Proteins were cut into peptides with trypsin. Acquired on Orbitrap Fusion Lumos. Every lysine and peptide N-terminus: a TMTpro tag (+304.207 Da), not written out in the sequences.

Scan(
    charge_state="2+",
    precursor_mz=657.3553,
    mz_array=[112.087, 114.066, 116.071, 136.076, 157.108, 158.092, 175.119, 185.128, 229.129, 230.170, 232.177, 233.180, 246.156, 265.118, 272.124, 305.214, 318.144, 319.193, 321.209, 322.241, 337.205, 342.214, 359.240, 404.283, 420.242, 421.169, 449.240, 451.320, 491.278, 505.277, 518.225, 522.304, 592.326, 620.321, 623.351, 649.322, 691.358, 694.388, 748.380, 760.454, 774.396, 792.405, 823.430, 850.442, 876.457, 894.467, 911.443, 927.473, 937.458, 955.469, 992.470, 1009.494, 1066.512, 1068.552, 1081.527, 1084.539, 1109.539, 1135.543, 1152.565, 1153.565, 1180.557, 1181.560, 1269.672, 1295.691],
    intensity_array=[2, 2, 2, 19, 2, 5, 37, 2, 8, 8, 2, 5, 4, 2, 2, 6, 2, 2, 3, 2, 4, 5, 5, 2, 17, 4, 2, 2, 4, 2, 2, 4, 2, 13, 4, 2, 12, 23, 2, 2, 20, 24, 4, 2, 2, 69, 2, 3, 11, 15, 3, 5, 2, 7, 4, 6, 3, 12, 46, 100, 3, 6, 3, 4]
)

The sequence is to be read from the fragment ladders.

Precursor: m/z 657.3553; charge: 2+; neutral mass: 1312.696 Da.

y ladder, read from the C-terminal end, beginning with water plus a proton (19.018):
y1 175.119: +156.101 = R
y2 246.156: +71.037 = A
y3 359.240: +113.084 = L/I
y4 522.304: +163.064 = Y
y5 623.351: +101.047 = T
y6 694.388: +71.037 = A
y7 823.430: +129.042 = E
y8 894.467: +71.037 = A
Taking the last y ion from MH+ leaves 419.24 = D with the terminal +304.21

b series from the N-terminal end, starting value H+ (1.007):
b1 420.242: +419.235 = D with the terminal +304.21
b2 491.278: +71.036 = A
b3 620.321: +129.043 = E
b4 691.358: +71.037 = A
b5 792.405: +101.047 = T
b6 955.469: +163.064 = Y
b7 1068.552: +113.083 = L/I
From the final b ion to the whole peptide (MH+ minus water): 227.14 = a gap consistent with A + R, or L/I + N, or Q + V

With a calculated mass of 1312.695 Da, DAEATYLAR is the matched peptide. Telling L from I takes more than these masses.

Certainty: very strong, 99%
Assignments:
imm. R-NH3: 112.087
imm. Y: 136.076
y1-H2O+: 157.108
y1-NH3+: 158.092
y1+: 175.119
internal LA: 185.128
y2-NH3+: 229.129
y2+: 246.156
internal TY: 265.118
internal AEA: 272.124
cleaved tag: 305.214
y3-NH3+: 342.214
y3+: 359.240
b1+: 420.242
internal ATYL: 449.240
b2+: 491.278
y4-NH3+: 505.277
y4+: 522.304
a3+: 592.326
b3+: 620.321
y5+: 623.351
b4+: 691.358
y6+: 694.388
b5-H2O+: 774.396
b5+: 792.405
y7+: 823.430
y8-H2O+: 876.457
y8+: 894.467
a6+: 927.473
b6-H2O+: 937.458
b6+: 955.469
b7+: 1068.552